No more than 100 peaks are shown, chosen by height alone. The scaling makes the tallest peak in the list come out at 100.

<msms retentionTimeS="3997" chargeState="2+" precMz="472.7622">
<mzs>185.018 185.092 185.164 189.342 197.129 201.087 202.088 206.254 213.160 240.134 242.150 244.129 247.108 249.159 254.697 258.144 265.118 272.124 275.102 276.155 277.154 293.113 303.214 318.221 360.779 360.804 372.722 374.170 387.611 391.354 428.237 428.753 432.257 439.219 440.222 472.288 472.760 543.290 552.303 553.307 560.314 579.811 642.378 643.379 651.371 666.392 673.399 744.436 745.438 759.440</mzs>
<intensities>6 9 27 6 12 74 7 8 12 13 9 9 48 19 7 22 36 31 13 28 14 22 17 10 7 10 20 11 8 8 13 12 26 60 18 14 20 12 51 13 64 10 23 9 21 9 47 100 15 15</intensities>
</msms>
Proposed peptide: AEALQEKR [0.99]
Modifications: none
Calculated mass: 943.5087 Da
Precursor error: +1.2 ppm
Intensity explained: 46%
Protein match: Elongation factor G (fusA-1, Q8KAG9)
Protein's organism: Chlorobaculum tepidum
Observed mass: 943.510 Da
Cleavage: one end was not made by the enzyme
Residues whose order the peaks leave open: A1-E2, K7-R8
Assignments:
ion	m/z
y2	303.214
y3	432.257
y4	560.314
y5	673.399
y6	744.436
y6²⁺	372.722
b2	201.087
b3	272.124
y4-NH3	543.290
y7-H2O²⁺	428.237
a3	244.129
precursor²⁺	472.760
EK-H2O internal	240.134
LQ internal	242.150
EK internal	258.144
b2 M+1	202.088
y6 M+1	745.438

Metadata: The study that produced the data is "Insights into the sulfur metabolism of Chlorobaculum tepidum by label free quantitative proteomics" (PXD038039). The sample was prepared from Chlorobaculum tepidum TLS. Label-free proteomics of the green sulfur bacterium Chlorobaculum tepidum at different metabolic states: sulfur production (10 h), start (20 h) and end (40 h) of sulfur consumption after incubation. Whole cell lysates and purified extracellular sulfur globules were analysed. Conditions of this sample: material: whole cell lysate; time: 40 hours post incubation. The peptides result from digestion with trypsin. Fragmentation: HCD.